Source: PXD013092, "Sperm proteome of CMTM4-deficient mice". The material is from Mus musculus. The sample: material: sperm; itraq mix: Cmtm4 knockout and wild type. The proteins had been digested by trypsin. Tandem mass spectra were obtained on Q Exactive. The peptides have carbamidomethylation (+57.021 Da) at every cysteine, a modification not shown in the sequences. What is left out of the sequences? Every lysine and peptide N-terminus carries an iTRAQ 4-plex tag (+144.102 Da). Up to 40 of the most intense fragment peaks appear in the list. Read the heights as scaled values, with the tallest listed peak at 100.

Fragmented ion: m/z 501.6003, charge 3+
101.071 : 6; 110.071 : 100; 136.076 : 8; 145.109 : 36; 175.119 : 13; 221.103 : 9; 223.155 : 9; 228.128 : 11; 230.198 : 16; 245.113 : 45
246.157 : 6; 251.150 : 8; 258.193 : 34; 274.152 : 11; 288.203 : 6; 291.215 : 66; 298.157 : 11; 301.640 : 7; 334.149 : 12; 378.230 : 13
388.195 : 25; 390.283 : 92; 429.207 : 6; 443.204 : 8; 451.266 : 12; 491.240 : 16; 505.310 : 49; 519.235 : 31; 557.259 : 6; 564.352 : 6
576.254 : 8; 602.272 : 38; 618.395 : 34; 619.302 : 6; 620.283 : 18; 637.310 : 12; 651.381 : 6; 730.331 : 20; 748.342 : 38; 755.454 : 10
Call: ENMTQHLDVK [secure, 99%]
Mods: only the fixed ones | Calculated monoisotopic mass: 1501.7802 Da | Error: -0.8 ppm | Intensity explained: 74% | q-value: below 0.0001 | From protein: Calcium-transporting ATPase (Atp2b4, E9Q828) | Organism: Mus musculus | Residues the ladder does not order: none
Ion assignments:
101.071 : 6 "imm Q"; 110.071 : 100 "imm H"; 136.076 : 8 "none"; 145.109 : 36 "tag ion"; 175.119 : 13 "none"; 221.103 : 9 "none"; 223.155 : 9 "internal HL-CO"; 228.128 : 11 "none"; 230.198 : 16 "none"; 245.113 : 45 "none"
246.157 : 6 "a1"; 251.150 : 8 "internal HL"; 258.193 : 34 "none"; 274.152 : 11 "b1"; 288.203 : 6 "none"; 291.215 : 66 "y1"; 298.157 : 11 "none"; 301.640 : 7 "none"; 334.149 : 12 "none"; 378.230 : 13 "y5(2+)"
388.195 : 25 "b2"; 390.283 : 92 "y2"; 429.207 : 6 "none"; 443.204 : 8 "b6(2+)"; 451.266 : 12 "none"; 491.240 : 16 "a3"; 505.310 : 49 "y3"; 519.235 : 31 "b3"; 557.259 : 6 "b8(2+)"; 564.352 : 6 "none"
576.254 : 8 "none"; 602.272 : 38 "b4-H2O"; 618.395 : 34 "y4"; 619.302 : 6 "none"; 620.283 : 18 "b4"; 637.310 : 12 "none"; 651.381 : 6 "none"; 730.331 : 20 "b5-H2O"; 748.342 : 38 "b5"; 755.454 : 10 "y5"